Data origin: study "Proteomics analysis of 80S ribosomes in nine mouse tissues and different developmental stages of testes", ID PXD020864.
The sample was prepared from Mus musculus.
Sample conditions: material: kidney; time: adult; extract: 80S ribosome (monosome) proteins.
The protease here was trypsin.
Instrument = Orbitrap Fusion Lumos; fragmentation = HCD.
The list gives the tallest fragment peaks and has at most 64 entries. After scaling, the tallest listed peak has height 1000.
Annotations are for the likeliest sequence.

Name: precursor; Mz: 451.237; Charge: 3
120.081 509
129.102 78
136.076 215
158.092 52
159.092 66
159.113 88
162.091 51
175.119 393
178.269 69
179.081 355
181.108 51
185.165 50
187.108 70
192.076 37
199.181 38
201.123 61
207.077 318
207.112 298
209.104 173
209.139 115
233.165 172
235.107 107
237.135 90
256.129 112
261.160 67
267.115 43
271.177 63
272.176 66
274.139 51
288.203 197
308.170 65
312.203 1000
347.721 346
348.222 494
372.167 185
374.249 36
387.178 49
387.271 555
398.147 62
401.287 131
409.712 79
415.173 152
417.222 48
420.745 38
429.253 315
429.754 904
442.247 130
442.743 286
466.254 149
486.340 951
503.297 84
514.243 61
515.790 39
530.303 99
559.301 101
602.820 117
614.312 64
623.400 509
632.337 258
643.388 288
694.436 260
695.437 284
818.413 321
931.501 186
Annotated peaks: 175.12 = y1 +R, 374.25 = y3 +KA, 503.30 = y4 +E, 632.34 = y5 +E, 818.41 = y6 +W, 409.71 = y6++, 931.50 = y7 +L, 466.25 = y7++, 515.79 = y8++ +V, 559.30 = y9++ +S, 602.82 = y10++ +S, 235.11 = b2 +FS, 158.09 = y1-NH3, 207.11 = a2, 256.13 = int(SSV-H2O), 274.14 = int(SSV), 120.08 = Imm-F, 159.09 = Imm-W
Call: FSSVLWEEKAR (very strong, 99%)
Modified residues: none
Formula: C62H94N16O18
Share of listed intensity explained: 23%
Cleavages seen: 9 of 10
Species: Mus musculus